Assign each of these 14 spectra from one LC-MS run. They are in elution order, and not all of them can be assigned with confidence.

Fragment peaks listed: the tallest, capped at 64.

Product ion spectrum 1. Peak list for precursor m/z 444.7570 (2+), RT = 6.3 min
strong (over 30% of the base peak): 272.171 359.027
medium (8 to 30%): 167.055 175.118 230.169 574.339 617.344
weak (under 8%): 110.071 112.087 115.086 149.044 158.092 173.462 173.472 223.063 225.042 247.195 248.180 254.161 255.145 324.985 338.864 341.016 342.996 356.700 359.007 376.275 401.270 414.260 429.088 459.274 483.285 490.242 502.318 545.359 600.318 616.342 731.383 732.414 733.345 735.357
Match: no peptide assigned

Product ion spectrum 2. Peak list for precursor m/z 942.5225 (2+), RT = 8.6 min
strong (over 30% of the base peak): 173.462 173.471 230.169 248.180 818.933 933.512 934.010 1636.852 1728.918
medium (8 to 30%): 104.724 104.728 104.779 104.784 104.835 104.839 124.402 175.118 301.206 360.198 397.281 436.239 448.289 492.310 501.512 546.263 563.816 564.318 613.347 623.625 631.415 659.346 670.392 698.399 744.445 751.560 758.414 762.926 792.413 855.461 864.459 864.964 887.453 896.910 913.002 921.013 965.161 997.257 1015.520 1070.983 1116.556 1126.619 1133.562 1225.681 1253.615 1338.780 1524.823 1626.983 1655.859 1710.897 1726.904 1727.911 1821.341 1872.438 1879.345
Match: not identified

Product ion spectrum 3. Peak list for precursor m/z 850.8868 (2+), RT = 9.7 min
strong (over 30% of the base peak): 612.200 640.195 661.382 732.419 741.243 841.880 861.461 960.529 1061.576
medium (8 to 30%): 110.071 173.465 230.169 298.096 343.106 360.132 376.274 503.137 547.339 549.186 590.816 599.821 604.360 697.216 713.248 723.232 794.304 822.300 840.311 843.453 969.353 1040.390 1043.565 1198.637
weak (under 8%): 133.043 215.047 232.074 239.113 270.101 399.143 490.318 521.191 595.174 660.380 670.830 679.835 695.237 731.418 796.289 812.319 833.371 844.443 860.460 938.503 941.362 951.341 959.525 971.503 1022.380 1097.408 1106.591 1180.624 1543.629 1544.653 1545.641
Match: unknown

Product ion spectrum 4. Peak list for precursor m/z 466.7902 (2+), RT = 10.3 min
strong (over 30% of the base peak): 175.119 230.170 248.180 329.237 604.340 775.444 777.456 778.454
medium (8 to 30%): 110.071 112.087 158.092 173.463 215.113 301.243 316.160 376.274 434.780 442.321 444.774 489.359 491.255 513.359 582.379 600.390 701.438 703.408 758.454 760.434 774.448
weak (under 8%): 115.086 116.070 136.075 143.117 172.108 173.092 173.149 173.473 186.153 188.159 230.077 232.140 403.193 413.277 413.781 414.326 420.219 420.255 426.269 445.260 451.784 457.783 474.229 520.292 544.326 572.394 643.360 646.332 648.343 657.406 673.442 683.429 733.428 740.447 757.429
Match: (tmt)-VIASTGR 0.90
Elemental formula: C37[13C]4H74N11[15N]O12; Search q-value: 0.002
Annotation: {"imm. R-NH3": 112.087, "y1-NH3": 158.092, "y1": 175.119, "y2-NH3": 215.113, "whole tag": 230.170, "y2": 232.140, "a1": 301.243, "y3-NH3": 316.160, "b1": 329.237, "y4-NH3": 403.193, "a2": 414.326, "y4": 420.219, "b2": 442.321, "prec-H2O^2": 457.783, "y5-NH3": 474.229, "y5": 491.255, "b3": 513.359, "a4": 572.394, "b4-H2O": 582.379, "b4": 600.390, "y6": 604.340, "a5": 673.442, "b5-H2O": 683.429, "b5": 701.438, "b6-H2O": 740.447, "b6": 758.454}

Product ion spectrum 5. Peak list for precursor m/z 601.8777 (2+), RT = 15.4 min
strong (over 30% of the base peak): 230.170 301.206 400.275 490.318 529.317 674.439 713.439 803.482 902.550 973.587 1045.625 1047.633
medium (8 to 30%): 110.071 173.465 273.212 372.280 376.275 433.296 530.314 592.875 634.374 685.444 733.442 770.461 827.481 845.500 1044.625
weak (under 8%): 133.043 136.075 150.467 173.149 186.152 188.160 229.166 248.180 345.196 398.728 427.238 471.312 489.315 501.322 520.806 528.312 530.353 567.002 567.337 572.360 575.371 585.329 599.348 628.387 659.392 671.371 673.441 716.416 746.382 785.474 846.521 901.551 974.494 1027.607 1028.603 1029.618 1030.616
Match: (tmt)-AVEAIGGK(tmt) 0.80
Annotation: {"whole tag": 230.170, "a1": 273.212, "b1": 301.206, "a2": 372.280, "y1": 376.275, "b2": 400.275, "y2": 433.296, "y3": 490.318, "a3": 501.322, "b3": 529.317, "prec-H2O^2": 592.875, "y5": 674.439, "a5": 685.444, "b5": 713.439, "b6": 770.461, "y6-H2O": 785.474, "y6": 803.482, "b7": 827.481, "y7": 902.550}

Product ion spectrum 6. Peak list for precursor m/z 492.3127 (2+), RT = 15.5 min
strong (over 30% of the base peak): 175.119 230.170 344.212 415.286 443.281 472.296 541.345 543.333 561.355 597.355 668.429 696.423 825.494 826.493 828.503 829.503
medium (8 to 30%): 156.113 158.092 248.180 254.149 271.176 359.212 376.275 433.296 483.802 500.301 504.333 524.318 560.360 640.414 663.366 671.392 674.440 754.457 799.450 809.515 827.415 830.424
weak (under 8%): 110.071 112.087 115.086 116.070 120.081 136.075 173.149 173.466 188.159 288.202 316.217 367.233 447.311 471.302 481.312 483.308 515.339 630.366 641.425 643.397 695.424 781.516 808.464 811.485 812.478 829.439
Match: (tmt)-NVPGVLR 0.50
Annotation: {"imm. R-NH3": 112.087, "y1-NH3": 158.092, "y1": 175.119, "whole tag": 230.170, "internal VPG": 254.149, "y5^2": 271.176, "y2": 288.202, "a1": 316.217, "b1": 344.212, "internal PGVL": 367.233, "a2": 415.286, "b2": 443.281, "prec-H2O^2": 483.308, "prec-NH3^2": 483.802, "y5-NH3": 524.318, "y5": 541.345, "b4": 597.355, "y6": 640.414, "a5": 668.429, "b5": 696.423}

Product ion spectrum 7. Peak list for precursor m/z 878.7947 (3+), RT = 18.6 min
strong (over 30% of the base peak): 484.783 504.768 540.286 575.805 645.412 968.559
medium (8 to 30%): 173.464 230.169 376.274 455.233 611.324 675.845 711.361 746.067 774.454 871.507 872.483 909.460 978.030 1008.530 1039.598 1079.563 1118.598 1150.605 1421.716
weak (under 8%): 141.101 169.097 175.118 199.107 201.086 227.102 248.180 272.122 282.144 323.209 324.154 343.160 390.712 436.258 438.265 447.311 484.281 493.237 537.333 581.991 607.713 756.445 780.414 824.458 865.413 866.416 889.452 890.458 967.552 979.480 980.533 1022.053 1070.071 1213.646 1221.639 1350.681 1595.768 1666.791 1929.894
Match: (ac)-ASPTPPSPNPPVNK(tmt)PGAYDTSLR 0.70
Annotation: {"y1": 175.118, "b2": 201.086, "whole tag": 230.169, "y14^2": 872.483, "y16^2": 978.030, "y9": 979.480, "y18^2": 1070.071, "y19^2": 1118.598}

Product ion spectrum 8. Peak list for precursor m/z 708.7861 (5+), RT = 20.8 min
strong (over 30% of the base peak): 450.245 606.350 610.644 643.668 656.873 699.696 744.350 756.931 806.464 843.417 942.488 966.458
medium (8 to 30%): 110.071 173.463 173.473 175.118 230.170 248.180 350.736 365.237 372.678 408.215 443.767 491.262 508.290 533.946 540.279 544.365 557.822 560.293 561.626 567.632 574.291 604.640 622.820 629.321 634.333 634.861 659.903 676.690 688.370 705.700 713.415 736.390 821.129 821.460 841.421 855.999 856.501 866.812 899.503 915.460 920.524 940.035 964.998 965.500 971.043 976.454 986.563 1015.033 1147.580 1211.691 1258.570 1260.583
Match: unidentified

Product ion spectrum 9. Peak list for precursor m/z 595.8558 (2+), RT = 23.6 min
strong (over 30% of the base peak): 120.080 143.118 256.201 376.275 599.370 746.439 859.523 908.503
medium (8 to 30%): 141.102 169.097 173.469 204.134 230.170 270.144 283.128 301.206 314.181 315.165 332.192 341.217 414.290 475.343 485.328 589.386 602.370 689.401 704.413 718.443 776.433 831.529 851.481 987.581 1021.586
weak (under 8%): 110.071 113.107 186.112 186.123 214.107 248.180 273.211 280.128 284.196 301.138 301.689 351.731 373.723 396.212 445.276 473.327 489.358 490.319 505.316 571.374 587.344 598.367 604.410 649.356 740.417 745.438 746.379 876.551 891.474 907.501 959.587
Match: (tmt)-AIANDTK(tmt) 0.35
Annotation: {"whole tag": 230.170, "a1": 273.211, "b1": 301.206, "y1": 376.275, "b2": 414.290, "b3": 485.328, "a4": 571.374, "prec-NH3^2": 587.344, "b4": 599.370}

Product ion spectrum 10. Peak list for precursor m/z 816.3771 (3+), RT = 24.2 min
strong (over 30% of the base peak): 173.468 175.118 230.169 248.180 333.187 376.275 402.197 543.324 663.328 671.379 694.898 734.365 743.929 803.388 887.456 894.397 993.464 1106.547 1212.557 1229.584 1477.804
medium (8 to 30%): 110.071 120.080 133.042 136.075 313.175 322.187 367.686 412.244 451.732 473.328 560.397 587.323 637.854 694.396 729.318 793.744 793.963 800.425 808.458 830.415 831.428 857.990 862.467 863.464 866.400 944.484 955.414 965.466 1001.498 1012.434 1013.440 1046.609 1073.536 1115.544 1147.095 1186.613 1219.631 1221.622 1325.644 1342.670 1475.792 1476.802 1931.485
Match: no reliable match

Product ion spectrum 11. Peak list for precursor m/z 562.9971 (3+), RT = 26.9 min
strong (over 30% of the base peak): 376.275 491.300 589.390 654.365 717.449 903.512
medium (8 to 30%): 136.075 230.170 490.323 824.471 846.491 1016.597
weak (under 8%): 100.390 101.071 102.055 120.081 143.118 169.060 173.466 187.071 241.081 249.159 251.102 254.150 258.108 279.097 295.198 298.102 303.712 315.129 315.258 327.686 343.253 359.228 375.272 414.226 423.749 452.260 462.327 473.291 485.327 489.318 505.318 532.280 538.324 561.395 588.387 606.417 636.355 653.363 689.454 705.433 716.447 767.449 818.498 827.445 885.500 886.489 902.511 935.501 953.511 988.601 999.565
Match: no peptide assigned

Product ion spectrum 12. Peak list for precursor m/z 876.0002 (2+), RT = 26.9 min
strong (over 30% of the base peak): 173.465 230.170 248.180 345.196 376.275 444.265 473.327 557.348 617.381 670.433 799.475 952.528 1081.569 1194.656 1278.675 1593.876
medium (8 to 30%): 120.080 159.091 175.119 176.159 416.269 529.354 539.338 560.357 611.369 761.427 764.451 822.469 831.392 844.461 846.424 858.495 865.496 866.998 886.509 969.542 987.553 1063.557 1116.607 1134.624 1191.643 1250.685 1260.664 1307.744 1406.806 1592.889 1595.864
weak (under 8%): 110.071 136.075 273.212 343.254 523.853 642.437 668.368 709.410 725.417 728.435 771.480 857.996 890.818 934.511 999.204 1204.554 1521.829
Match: unidentified

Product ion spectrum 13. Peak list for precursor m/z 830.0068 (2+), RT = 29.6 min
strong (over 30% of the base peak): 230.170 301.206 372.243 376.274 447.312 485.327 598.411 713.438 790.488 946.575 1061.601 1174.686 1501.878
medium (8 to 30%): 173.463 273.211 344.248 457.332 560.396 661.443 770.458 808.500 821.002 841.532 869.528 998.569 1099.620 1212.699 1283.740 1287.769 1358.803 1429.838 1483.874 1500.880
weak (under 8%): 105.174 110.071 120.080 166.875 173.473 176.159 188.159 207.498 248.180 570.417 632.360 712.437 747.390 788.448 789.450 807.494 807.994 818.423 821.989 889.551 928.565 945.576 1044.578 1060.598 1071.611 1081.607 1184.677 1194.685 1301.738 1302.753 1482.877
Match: none found

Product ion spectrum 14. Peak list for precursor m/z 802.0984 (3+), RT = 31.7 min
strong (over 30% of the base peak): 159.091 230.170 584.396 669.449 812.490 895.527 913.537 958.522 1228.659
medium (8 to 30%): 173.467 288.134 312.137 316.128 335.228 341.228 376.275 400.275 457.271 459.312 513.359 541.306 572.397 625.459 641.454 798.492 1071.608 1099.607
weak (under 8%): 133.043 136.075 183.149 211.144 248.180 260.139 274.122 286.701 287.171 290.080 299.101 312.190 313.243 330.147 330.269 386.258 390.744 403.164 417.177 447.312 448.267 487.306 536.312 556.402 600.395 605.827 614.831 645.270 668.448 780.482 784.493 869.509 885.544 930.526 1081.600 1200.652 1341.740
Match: no reliable match

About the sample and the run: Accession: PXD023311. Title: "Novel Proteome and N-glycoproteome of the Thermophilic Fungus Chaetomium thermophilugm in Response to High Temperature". The analysed material came from Thermochaetoides thermophila. Experimental condition: strain: CGMCC 3.17990; material: mycelium; medium: CCM medium; time: 3 days growth; temperature: 30, 50 and 55 °C mixed in one TMT set; fraction: 4. The proteins had been digested by trypsin. MS instrument: Q Exactive Plus | fragmentation: HCD.